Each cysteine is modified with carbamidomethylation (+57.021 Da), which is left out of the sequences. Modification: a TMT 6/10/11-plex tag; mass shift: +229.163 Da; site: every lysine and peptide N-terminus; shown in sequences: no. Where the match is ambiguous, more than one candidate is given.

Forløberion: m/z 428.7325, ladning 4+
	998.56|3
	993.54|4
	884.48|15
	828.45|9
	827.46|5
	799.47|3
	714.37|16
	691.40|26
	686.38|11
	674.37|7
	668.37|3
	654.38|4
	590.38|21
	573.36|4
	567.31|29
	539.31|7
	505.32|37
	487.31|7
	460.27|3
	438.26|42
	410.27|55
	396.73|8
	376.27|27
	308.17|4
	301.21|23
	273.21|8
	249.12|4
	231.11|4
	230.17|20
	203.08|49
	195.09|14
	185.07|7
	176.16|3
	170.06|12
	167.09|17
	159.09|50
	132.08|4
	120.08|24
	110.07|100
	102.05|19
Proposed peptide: AHEFLGHWEK
P(correct): 0.90
Chemical formula: C75[13C]8H120N18[15N]2O19
Bonds covered: 9 of 9
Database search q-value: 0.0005
Protein match: Hsp70-interacting protein N-terminal domain-containing protein (NEMVEDRAFT_v1g79755, A7RFM8)
Residues: 184-193
Species: Nematostella vectensis
Observed mass: 1710.901 Da
Residues the ladder does not order: none
Peak assignments: 102.05 -> immonium E, 110.07 -> immonium H, 120.08 -> immonium F, 159.09 -> immonium W, 167.09 -> int(GH-CO), 195.09 -> int(GH), 230.17 -> intact tag, 273.21 -> a1, 301.21 -> b1, 308.17 -> int(LGH), 376.27 -> y1, 410.27 -> a2, 438.26 -> b2, 487.31 -> y2-H2O, 505.32 -> y2, 539.31 -> a3, 567.31 -> b3, 674.37 -> y3-NH3, 686.38 -> a4, 691.40 -> y3, 714.37 -> b4, 799.47 -> a5, 827.46 -> b5, 828.45 -> y4, 884.48 -> b6, 998.56 -> y6

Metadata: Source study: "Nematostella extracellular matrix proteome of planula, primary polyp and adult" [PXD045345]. The sample derives from Nematostella vectensis. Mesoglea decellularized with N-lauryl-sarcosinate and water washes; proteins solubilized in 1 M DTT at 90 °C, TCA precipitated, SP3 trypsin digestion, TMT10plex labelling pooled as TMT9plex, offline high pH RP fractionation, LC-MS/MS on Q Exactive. Recorded for this sample: material: decellularized mesoglea (extracellular matrix). Proteins were subjected to digestion with trypsin. What were the spectra measured on? Q Exactive.